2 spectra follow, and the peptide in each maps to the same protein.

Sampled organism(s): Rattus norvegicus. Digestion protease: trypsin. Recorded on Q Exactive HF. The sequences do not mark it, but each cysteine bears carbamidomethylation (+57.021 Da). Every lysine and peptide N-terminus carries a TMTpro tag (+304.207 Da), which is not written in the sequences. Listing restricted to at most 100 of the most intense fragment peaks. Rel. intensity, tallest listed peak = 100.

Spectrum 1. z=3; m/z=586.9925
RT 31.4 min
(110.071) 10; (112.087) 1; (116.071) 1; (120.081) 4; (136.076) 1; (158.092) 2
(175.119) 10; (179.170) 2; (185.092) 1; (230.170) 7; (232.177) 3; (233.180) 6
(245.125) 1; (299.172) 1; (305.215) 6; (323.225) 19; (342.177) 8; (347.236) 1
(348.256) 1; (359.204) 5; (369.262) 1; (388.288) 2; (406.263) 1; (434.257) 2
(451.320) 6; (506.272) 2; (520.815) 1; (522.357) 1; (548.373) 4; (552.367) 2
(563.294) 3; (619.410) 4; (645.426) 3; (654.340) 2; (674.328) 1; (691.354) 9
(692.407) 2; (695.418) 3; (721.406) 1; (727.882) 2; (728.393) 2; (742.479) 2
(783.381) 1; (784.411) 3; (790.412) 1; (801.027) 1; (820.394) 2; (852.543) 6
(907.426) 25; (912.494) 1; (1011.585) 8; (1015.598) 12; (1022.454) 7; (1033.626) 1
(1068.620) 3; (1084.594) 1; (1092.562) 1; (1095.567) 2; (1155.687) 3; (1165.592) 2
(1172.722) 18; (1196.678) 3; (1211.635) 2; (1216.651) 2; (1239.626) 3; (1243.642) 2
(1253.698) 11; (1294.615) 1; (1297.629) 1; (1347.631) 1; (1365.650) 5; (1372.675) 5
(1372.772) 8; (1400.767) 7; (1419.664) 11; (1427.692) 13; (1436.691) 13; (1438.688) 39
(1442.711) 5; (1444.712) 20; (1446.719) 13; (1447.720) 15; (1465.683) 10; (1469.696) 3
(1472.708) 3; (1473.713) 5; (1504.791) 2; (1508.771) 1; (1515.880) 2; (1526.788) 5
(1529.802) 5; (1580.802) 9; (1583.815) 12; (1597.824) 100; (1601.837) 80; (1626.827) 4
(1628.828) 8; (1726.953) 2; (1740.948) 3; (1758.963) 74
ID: KDSEQGFPSR, very high, 99%
Matched peaks: y1+ 175.119, y3+ 359.204, y4+ 506.272, y5+ 563.294, y6+ 691.354, y7+ 820.394, y8+ 907.426, y9+ 1022.454, b1++ 369.262, b2+ 852.543, b4+ 1068.620, b5+ 1196.678, b6+ 1253.698, b7+ 1400.767, y1-NH3+ 158.092, y2-NH3+ 245.125, y3-NH3+ 342.177, y6-NH3+ 674.328, b9-NH3++ 784.411, a7+ 1372.772, parent+ 1758.963, imm. R-NH3 112.087, imm. F 120.081, intact tag 305.215

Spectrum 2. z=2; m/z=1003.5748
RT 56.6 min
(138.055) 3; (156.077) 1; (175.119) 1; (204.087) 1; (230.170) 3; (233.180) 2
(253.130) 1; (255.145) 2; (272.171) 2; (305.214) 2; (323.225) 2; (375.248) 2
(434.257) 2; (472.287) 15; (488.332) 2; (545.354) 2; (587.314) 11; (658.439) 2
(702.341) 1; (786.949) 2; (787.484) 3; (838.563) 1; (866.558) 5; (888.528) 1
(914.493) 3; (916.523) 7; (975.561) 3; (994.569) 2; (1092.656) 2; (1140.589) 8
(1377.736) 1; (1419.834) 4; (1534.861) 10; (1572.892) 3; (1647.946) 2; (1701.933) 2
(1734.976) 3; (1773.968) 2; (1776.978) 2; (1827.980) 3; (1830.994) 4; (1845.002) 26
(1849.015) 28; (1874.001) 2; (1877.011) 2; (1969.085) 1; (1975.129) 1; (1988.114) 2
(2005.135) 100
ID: EKPELVDDLSPR, very high, 99%
Matched peaks: y1+ 175.119, y2+ 272.171, y4+ 472.287, y5+ 587.314, y6+ 702.341, y8+ 914.493, y10+ 1140.589, y11+ 1572.892, y11++ 786.949, b1+ 434.257, b2+ 866.558, b4+ 1092.656, b7+ 1419.834, b8+ 1534.861, b9+ 1647.946, b10+ 1734.976, b11++ 916.523, y2-NH3+ 255.145, a2+ 838.563, parent-H2O++ 994.569, intact tag 305.214

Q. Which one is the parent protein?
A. Protein piccolo (Pclo, Q9JKS6).